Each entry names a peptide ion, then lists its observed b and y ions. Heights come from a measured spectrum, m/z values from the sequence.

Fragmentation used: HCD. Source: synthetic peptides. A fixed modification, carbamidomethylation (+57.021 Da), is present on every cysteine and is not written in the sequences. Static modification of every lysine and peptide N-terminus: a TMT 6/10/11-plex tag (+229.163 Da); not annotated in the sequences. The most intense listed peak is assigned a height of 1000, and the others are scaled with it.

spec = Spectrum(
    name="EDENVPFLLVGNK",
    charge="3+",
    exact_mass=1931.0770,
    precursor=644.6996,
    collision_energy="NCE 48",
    peakList={359.213: (90, "b1"), 376.276: (170, "y1"), 474.240: (290, "b2"), 490.319: (130, "y2"), 547.340: (450, "y3"), 603.282: (290, "b3"), 646.409: (180, "y4"), 717.325: (1000, "b4"), 759.493: (60, "y5"), 816.394: (520, "b5"), 913.446: (50, "b6"), 1060.515: (70, "b7")}
)

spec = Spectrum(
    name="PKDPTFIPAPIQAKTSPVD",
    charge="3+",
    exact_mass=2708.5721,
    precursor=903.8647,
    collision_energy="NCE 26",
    peakList={330.166: (83, "y3"), 400.258: (472, "b3^2"), 572.842: (222, "b6^2"), 629.384: (1000, "b7^2"), 642.872: (194, "y10^2"), 677.910: (56, "b8^2"), 713.429: (389, "b9^2"), 726.917: (444, "y12^2"), 783.459: (56, "y13^2"), 799.508: (28, "b3"), 818.497: (56, "b11^2"), 875.504: (56, "y6"), 918.045: (28, "b13^2"), 1074.599: (56, "y8"), 1144.677: (56, "b6"), 1190.714: (83, "b16^2"), 1257.761: (222, "b7"), 1284.736: (139, "y10"), 1355.773: (28, "y11"), 1425.851: (56, "b9"), 1452.826: (222, "y12")}
)

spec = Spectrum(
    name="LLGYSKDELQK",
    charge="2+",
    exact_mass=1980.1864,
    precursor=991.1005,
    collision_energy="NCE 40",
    peakList={343.254: (1000, "b1"), 376.276: (710, "y1"), 456.338: (570, "b2"), 504.334: (370, "y2"), 513.360: (360, "b3"), 617.418: (260, "y3"), 618.374: (100, "b7^2"), 676.423: (240, "b4"), 746.461: (400, "y4"), 763.455: (190, "b5"), 861.488: (230, "y5"), 1120.713: (120, "b6"), 1235.740: (610, "b7"), 1305.778: (190, "y7"), 1364.783: (210, "b8"), 1525.863: (110, "y9"), 1638.947: (90, "y10")}
)

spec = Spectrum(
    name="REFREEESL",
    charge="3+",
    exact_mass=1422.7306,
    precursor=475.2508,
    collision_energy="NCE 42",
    peakList={132.102: (1000, "y1"), 193.639: (264, "b1^2"), 219.134: (403, "y2"), 258.161: (208, "b2^2"), 331.695: (83, "b3^2"), 386.271: (125, "b1"), 409.745: (208, "b4^2"), 474.267: (181, "b5^2"), 515.314: (42, "b2"), 538.788: (389, "b6^2"), 603.309: (292, "b7^2"), 646.825: (28, "b8^2"), 662.382: (111, "b3"), 909.431: (42, "y7"), 1038.474: (28, "y8")}
)

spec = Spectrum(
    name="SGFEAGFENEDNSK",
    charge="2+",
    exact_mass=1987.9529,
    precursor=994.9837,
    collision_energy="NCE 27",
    peakList={317.202: (220, "b1"), 374.224: (120, "b2"), 376.276: (240, "y1"), 463.308: (160, "y2"), 521.292: (220, "b3"), 577.351: (1000, "y3"), 650.335: (540, "b4"), 692.378: (200, "y4"), 721.372: (300, "b5"), 778.393: (120, "b6"), 821.420: (80, "y5"), 925.462: (120, "b7"), 935.463: (220, "y6"), 1054.504: (160, "b8"), 1064.506: (120, "y7"), 1168.547: (40, "b9"), 1211.574: (60, "y8"), 1268.596: (140, "y9"), 1297.590: (60, "b10"), 1339.633: (140, "y10"), 1412.617: (220, "b11"), 1468.675: (40, "y11"), 1526.660: (20, "b12"), 1613.692: (20, "b13")}
)

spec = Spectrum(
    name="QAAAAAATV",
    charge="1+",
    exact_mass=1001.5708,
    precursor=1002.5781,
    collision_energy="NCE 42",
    peakList={219.134: (20, "y2"), 358.229: (1000, "b1"), 429.266: (870, "b2"), 500.303: (940, "b3"), 571.340: (750, "b4"), 642.377: (420, "b5"), 713.414: (140, "b6"), 784.451: (30, "b7")}
)

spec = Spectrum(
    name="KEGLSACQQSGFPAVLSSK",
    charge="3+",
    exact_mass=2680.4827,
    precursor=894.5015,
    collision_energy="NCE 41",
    peakList={294.218: (20, "b1^2"), 358.739: (120, "b2^2"), 376.276: (540, "y1"), 387.250: (140, "b3^2"), 443.792: (200, "b4^2"), 463.308: (540, "y2"), 487.308: (440, "b5^2"), 522.826: (280, "b6^2"), 550.340: (1000, "y3"), 587.428: (240, "b1"), 602.842: (380, "b7^2"), 611.356: (310, "y10^2"), 663.424: (820, "y4"), 666.871: (430, "b8^2"), 675.385: (320, "y11^2"), 716.471: (190, "b2"), 730.900: (290, "b9^2"), 762.492: (260, "y5"), 773.492: (130, "b3"), 774.416: (110, "b10^2"), 802.927: (130, "b11^2"), 833.529: (200, "y6"), 876.461: (30, "b12^2"), 886.576: (140, "b4"), 930.582: (580, "y7"), 973.608: (150, "b5"), 1044.645: (130, "b6"), 1134.672: (40, "y9"), 1204.676: (70, "b7"), 1221.704: (50, "y10"), 1332.735: (60, "b8"), 1349.763: (20, "y11")}
)

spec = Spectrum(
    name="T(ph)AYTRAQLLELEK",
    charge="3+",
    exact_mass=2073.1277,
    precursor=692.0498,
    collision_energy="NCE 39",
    peakList={376.276: (1000, "y1"), 411.184: (120, "b1"), 451.720: (50, "b5^2"), 482.221: (40, "b2"), 487.310: (100, "y6^2"), 505.318: (390, "y2"), 551.268: (60, "b7^2"), 607.810: (30, "b8^2"), 618.402: (480, "y3"), 645.285: (50, "b3"), 664.352: (70, "b9^2"), 715.432: (50, "y10^2"), 747.445: (310, "y4"), 796.964: (50, "y11^2"), 832.483: (160, "y12^2"), 860.529: (250, "y5"), 973.613: (70, "y6"), 1101.672: (30, "y7"), 1172.709: (30, "y8"), 1663.958: (40, "y12")}
)

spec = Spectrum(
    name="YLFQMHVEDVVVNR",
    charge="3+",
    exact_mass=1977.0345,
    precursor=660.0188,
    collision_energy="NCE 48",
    peakList={175.119: (360, "y1"), 289.162: (90, "y2"), 388.230: (80, "y3"), 393.234: (760, "b1"), 487.299: (90, "y4"), 506.318: (1000, "b2"), 525.276: (50, "b6^2"), 574.810: (10, "b7^2"), 586.367: (330, "y5"), 653.386: (630, "b3"), 696.845: (20, "b9^2"), 701.394: (100, "y6"), 781.445: (550, "b4"), 830.437: (130, "y7"), 912.485: (120, "b5"), 929.505: (90, "y8"), 1066.564: (30, "y9")}
)

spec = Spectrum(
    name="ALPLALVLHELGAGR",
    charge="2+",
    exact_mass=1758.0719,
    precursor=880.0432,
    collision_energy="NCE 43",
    peakList={175.119: (140, "y1"), 232.140: (40, "y2"), 301.207: (1000, "b1"), 360.199: (60, "y4"), 414.291: (450, "b2"), 473.283: (130, "y5"), 511.344: (30, "b3"), 602.326: (50, "y6"), 624.428: (110, "b4"), 695.465: (160, "b5"), 739.385: (80, "y7"), 808.549: (140, "b6"), 852.469: (70, "y8"), 907.618: (90, "b7"), 951.537: (50, "y9"), 1020.702: (70, "b8"), 1064.621: (50, "y10"), 1135.658: (80, "y11"), 1248.742: (50, "y12"), 1345.795: (300, "y13"), 1458.879: (40, "y14")}
)

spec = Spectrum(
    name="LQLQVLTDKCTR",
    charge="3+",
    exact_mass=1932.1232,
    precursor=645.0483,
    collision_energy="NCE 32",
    peakList={175.119: (200, "y1"), 276.167: (30, "y2"), 343.254: (190, "b1"), 397.231: (1000, "y4^2"), 436.197: (40, "y3"), 454.745: (50, "y5^2"), 471.313: (260, "b2"), 505.269: (40, "y6^2"), 561.811: (70, "y7^2"), 584.397: (180, "b3"), 611.345: (60, "y8^2"), 675.374: (80, "y9^2"), 712.456: (290, "b4"), 731.916: (120, "y10^2"), 749.474: (80, "b9^2"), 793.455: (70, "y4"), 795.945: (260, "y11^2"), 811.524: (240, "b5"), 829.489: (50, "b10^2"), 880.013: (170, "b11^2"), 908.482: (30, "y5"), 924.608: (70, "b6"), 1009.530: (130, "y6"), 1025.656: (20, "b7"), 1122.614: (90, "y7"), 1140.683: (270, "b8"), 1221.682: (40, "y8")}
)

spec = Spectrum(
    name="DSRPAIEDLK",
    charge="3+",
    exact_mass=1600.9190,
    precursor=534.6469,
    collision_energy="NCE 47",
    peakList={245.184: (10, "y2^2"), 294.669: (250, "b3^2"), 343.195: (50, "b4^2"), 345.197: (1000, "b1"), 367.218: (10, "y4^2"), 376.276: (840, "y1"), 378.714: (120, "b5^2"), 432.229: (260, "b2"), 489.360: (820, "y2"), 499.777: (130, "b7^2"), 557.291: (400, "b8^2"), 588.330: (60, "b3"), 604.387: (240, "y3"), 613.833: (20, "b9^2"), 629.372: (120, "y9^2"), 685.383: (10, "b4"), 733.429: (200, "y4"), 756.420: (20, "b5"), 846.513: (50, "y5"), 917.551: (30, "y6"), 998.547: (20, "b7"), 1014.603: (60, "y7"), 1113.574: (70, "b8")}
)

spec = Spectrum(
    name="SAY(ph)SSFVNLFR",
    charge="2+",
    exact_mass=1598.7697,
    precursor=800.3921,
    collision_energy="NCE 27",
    peakList={175.119: (1000, "y1"), 317.202: (720, "b1"), 322.187: (360, "y2"), 388.239: (270, "b2"), 435.271: (330, "y3"), 549.314: (500, "y4"), 631.269: (190, "b3"), 648.383: (230, "y5"), 718.301: (80, "b4"), 795.451: (130, "y6"), 805.333: (110, "b5"), 882.483: (80, "y7"), 952.401: (200, "b6"), 969.515: (120, "y8"), 1051.470: (380, "b7"), 1165.513: (220, "b8"), 1212.545: (90, "y9"), 1278.597: (200, "b9"), 1283.582: (280, "y10"), 1425.665: (280, "b10")}
)

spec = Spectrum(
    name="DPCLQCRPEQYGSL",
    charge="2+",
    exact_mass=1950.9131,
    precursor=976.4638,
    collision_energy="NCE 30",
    peakList={219.134: (20, "y2"), 345.197: (1000, "b1"), 442.250: (10, "b2"), 567.277: (10, "y5"), 580.281: (50, "b7^2"), 602.281: (40, "b3"), 693.329: (140, "b9^2"), 715.365: (40, "b4"), 757.358: (80, "b10^2"), 793.373: (30, "y7"), 804.369: (70, "y13^2"), 838.890: (70, "b11^2"), 843.423: (60, "b5"), 867.401: (60, "b12^2"), 910.917: (90, "b13^2"), 949.474: (20, "y8"), 1003.454: (30, "b6"), 1109.504: (30, "y9"), 1159.555: (20, "b7"), 1237.563: (30, "y10"), 1350.647: (20, "y11"), 1510.678: (10, "y12"), 1607.730: (360, "y13")}
)